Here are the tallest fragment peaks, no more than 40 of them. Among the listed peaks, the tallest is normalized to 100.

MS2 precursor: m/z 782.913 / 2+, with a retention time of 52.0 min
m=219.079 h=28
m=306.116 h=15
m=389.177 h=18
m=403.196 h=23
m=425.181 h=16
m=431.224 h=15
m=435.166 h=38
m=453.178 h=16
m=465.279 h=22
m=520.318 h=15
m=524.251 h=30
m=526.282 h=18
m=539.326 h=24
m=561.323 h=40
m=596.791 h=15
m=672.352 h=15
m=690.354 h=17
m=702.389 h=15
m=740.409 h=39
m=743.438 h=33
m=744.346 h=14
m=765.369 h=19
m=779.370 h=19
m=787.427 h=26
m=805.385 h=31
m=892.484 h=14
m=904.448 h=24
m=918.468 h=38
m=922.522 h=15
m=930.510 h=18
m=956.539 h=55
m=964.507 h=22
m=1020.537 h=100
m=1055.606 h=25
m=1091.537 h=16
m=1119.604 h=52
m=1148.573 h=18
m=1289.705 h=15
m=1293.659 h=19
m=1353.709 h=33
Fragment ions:
y10++	561.323
b8	744.346
y8	922.522
y12	1293.659
Rank 1: ATVDGAQTLYDIVAK
Chance of being right: 0.90
Modifications: none
Calculated monoisotopic mass: 1563.8144 Da
Share of listed intensity explained: 9%
Bond coverage: 4 of 14
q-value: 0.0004
Measured neutral mass: 1563.811 Da

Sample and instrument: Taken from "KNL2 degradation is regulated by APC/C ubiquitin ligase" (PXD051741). organism=Arabidopsis thaliana. Enzyme used for proteolysis: trypsin. Recorded on maXis.